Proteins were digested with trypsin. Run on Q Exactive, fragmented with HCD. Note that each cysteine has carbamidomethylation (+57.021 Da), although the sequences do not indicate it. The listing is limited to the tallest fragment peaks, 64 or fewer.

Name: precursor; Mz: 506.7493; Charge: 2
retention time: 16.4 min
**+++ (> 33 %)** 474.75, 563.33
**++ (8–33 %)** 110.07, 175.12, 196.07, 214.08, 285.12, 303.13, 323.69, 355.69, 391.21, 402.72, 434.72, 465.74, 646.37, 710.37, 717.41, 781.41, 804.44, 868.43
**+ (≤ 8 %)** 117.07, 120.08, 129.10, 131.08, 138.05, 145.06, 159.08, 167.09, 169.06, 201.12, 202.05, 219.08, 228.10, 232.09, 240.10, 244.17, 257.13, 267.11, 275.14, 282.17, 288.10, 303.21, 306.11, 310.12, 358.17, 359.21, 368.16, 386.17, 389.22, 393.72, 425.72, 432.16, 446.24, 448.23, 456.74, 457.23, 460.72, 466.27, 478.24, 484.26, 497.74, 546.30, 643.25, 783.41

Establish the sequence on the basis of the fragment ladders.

The precursor is at m/z 506.7493, its charge is 2+, and its neutral mass is 1011.484 Da.

Beginning at water plus a proton (19.018), read the y ions from the C-terminus:
y1 175.12: +156.10 = R
y2 303.21: +128.09 = K
y3 466.27: +163.06 = Y
y4 563.33: +97.06 = P
y5 710.37: +147.04 = M(+15.99)
y6 781.41: +71.04 = A
y7 868.43: +87.02 = S
From the end of the y ladder to the whole peptide (MH+): 144.06 = perhaps G + S (order unknown)

We read the b series from the N-terminus, starting from a proton (1.007):
b2 145.06: +144.05 = perhaps G + S (order unknown)
b3 232.09: +87.03 = S
b4 303.13: +71.04 = A

Combined: [144.05 Da]SAM[+15.9949]PYKR. These steps give only the mass of each gap.

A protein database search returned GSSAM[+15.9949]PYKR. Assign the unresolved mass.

The gap of 144.05 is GS, calculated 144.053.
Total: 1011.481 Da calculated, 1011.484 Da from the precursor.

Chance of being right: 0.99
Peak labels:
ion	m/z
a2	117.07
internal-SA-CO	131.08
b2	145.06
internal-SA	159.08
y1	175.12
b3-H2O	214.08
internal-AM[+15.9949]	219.08
b3	232.09
a4	275.14
y4(2+)	282.17
b4-H2O	285.12
internal-SAM[+15.9949]-H2O	288.10
b4	303.13
y2	303.21
internal-SAM[+15.9949]	306.11
y5-CH4SO(2+)	323.69
y5(2+)	355.69
y6-CH4SO(2+)	359.21
b5-CH4SO	386.17
internal-PYK	389.22
y6(2+)	391.21
y7-CH4SO(2+)	402.72
y7-H2O(2+)	425.72
b5-H2O	432.16
y7(2+)	434.72
y8-CH4SO(2+)	446.24
y3	466.27
precursor-CH4SO(2+)	474.75
y8(2+)	478.24
precursor-H2O(2+)	497.74
y4-NH3	546.30
y4	563.33
y5-CH4SO	646.37
y5	710.37
y6-CH4SO	717.41
y6	781.41
y7-CH4SO	804.44
y7	868.43